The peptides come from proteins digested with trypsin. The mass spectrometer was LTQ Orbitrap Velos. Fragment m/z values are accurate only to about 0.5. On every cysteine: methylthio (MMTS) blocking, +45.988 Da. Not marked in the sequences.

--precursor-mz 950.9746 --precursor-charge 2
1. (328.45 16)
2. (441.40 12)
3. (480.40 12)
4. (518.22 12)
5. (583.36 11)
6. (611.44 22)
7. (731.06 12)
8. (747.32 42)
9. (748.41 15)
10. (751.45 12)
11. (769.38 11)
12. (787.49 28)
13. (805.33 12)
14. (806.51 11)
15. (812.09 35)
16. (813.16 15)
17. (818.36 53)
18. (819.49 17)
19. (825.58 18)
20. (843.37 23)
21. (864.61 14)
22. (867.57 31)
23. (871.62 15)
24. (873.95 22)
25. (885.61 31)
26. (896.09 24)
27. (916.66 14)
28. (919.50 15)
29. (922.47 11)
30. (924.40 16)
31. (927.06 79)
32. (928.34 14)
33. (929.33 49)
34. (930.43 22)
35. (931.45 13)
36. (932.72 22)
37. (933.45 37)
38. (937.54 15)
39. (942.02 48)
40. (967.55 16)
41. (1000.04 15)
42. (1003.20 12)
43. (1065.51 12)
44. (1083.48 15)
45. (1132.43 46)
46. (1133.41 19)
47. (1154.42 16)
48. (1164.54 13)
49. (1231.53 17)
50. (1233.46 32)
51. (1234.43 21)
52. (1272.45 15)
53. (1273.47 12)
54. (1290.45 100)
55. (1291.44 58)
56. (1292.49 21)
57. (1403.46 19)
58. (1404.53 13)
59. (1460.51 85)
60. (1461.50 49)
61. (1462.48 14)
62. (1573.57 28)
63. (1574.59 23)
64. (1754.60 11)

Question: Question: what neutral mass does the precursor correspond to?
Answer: 1899.935 Da. Working: subtract the proton mass 1.00728 from the m/z, then multiply by 2.

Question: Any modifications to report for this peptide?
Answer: The answer is no.

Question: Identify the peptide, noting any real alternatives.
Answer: MPVIGLGTWQAGGDEIEK, confident

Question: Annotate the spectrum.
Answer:
y4	518.22
y7 +GGD	747.32
y8 +A	818.36
y10 +WQ	1132.43
y11 +T	1233.46
y12 +G	1290.45
y13 +L	1403.46
y14 +G	1460.51
y14^2	731.06
y15 +I	1573.57
y15^2	787.49
y17^2 +PV	885.61
b4	441.40
b6 +GL	611.44
b8 +GT	769.38
b10 +WQ	1083.48
b11 +A	1154.42
b17	1754.60
y9-H2O	928.34
y9-NH3	929.33
y12-H2O	1272.45
b8-H2O	751.45
b9-H2O	937.54
b10-H2O	1065.51
a6	583.36
precursor-H2O^2	942.02
y7+i	748.41
y8+i	819.49
y9-NH3+i	930.43
y10+i	1133.41
y11+i	1234.43
y12-H2O+i	1273.47
y12+i	1291.44
y13+i	1404.53
y14+i	1461.50
y15+i	1574.59